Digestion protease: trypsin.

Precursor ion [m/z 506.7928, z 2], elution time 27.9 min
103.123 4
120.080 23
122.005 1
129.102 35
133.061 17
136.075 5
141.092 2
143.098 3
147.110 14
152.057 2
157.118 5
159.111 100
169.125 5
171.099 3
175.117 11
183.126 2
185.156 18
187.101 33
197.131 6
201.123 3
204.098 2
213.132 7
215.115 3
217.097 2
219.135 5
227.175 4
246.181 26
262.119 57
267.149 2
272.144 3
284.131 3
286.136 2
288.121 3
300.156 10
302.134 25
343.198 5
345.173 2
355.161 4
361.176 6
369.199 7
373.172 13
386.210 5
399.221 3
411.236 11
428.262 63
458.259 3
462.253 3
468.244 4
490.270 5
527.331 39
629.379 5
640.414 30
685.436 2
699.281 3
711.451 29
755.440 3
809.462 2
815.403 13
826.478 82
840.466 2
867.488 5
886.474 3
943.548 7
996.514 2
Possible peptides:
* SVDALVPVGR (prob. 99%)
Modifications: none
Theoretical neutral mass: 1011.5713 Da
Bond coverage: 6 of 9
Measured neutral mass: 1011.571 Da
Assigned peaks:
ion	m/z
y1	175.117
y4	428.262
y5	527.331
y6	640.414
y7	711.451
y8	826.478
b3	302.134
b4	373.172
y2-17	215.115
y4-17	411.236
b4-18	355.161
b5-18	468.244
a2	159.111
int. DAL	300.156
int. VDAL	399.221